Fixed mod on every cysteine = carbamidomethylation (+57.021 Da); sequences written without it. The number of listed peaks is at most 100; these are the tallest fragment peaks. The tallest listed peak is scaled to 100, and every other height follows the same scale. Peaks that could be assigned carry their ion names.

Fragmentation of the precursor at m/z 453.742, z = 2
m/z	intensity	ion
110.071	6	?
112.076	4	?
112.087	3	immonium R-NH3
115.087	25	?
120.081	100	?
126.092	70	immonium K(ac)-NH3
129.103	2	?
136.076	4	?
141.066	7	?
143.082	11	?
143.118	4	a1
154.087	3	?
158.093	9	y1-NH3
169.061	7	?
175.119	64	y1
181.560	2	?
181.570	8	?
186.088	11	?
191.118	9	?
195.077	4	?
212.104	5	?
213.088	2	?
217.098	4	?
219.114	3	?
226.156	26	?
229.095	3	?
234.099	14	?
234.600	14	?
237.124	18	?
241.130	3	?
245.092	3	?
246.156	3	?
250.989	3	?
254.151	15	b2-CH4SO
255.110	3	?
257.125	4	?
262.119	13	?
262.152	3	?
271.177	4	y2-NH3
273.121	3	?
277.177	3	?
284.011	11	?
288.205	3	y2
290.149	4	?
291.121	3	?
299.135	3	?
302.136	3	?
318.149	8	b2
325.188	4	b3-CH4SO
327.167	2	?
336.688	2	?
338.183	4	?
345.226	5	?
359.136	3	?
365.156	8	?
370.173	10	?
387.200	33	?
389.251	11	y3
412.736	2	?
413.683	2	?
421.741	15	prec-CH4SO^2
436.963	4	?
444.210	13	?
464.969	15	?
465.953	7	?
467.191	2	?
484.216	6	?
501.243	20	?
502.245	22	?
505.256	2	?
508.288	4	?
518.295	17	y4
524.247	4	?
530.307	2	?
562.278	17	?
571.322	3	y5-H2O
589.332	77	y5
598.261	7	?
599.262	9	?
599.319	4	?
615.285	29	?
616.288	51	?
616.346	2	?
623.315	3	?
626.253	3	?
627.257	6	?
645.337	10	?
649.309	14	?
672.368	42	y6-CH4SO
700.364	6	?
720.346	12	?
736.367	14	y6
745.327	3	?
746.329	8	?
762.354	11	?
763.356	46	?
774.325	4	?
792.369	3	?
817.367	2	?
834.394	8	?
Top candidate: K[Acetyl]M[Oxidation]AETLR [99%]
Modified residues: acetylation on K1 and oxidation on M2
Elemental formula: C37H67N11O13S
Calculated mass: 905.4641 Da
Share of listed intensity explained: 31%
Backbone bonds with an ion: 6 of 6
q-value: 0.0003
Protein match: Translation initiation factor eIF2B subunit delta (GCD2, P12754)
Residues: 439-445
Protein's organism: Saccharomyces cerevisiae
Stretches of unproven order: none
Probable co-eluting peptide: AAFNNPDR, 2+, precursor 452.72. Ions: b2 143.082, b3 290.149, y3 387.200, y4 501.243, y5 615.285, y6 762.354

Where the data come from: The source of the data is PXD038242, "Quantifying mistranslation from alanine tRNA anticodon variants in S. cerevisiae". Sample origin: Saccharomyces cerevisiae. Sample details: material: cells; medium: medium lacking leucine and uracil. The proteins had been digested by trypsin. Acquisition details: instrument Orbitrap Eclipse, fragmentation HCD.